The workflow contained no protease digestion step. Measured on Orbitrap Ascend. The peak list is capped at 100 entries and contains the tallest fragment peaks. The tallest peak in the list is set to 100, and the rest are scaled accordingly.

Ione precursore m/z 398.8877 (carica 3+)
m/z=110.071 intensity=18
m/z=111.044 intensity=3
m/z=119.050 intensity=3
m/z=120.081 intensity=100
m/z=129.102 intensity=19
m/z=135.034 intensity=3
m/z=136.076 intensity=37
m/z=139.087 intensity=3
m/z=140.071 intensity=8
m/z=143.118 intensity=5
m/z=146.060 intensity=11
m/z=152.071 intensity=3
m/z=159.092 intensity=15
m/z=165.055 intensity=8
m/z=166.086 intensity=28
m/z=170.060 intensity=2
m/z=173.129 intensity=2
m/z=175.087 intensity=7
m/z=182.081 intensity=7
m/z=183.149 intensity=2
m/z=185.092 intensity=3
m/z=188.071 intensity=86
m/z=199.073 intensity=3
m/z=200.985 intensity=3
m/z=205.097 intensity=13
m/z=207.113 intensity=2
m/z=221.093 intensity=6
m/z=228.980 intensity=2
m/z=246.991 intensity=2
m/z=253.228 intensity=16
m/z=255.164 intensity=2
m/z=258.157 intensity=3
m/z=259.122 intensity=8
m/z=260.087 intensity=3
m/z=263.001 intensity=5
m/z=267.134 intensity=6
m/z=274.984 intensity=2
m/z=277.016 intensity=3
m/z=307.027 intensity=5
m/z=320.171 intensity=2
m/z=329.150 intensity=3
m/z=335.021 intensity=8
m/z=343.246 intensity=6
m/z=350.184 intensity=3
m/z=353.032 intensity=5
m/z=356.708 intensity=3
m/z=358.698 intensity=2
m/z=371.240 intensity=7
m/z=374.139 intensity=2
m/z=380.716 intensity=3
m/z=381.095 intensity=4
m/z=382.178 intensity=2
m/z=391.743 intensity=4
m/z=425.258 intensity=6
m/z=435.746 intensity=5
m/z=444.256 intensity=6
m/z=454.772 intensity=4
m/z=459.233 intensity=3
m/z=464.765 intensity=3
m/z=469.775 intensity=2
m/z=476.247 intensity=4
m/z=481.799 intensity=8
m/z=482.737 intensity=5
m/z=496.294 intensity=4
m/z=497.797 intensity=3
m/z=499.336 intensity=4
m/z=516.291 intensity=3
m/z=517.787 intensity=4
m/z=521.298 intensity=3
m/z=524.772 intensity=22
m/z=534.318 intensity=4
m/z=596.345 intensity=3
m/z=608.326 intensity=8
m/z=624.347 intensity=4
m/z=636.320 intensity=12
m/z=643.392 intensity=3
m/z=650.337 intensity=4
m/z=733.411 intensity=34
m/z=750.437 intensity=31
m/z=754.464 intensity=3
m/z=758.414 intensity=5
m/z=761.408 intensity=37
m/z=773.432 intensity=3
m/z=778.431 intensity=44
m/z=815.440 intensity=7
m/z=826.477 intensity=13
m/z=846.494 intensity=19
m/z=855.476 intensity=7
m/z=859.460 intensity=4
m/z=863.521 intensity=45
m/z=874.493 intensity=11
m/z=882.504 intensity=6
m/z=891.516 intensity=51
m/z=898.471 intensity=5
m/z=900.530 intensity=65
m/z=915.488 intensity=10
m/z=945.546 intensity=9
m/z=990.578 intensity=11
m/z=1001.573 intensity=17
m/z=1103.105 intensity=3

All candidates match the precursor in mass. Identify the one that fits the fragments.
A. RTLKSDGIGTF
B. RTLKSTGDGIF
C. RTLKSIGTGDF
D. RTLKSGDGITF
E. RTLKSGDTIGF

D, namely RTLKSGDGITF. Matched b and y ions by option: 7 for A, 5 for B, 4 for C, 9 for D and 7 for E.

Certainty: 0.99
What each peak is: 120.081 = imm F, 166.086 = y1, 258.157 = b2, 267.134 = y2, 343.246 = a3, 371.240 = b3, 464.765 = b9++, 499.336 = b4, 643.392 = b6, 758.414 = b7, 815.440 = b8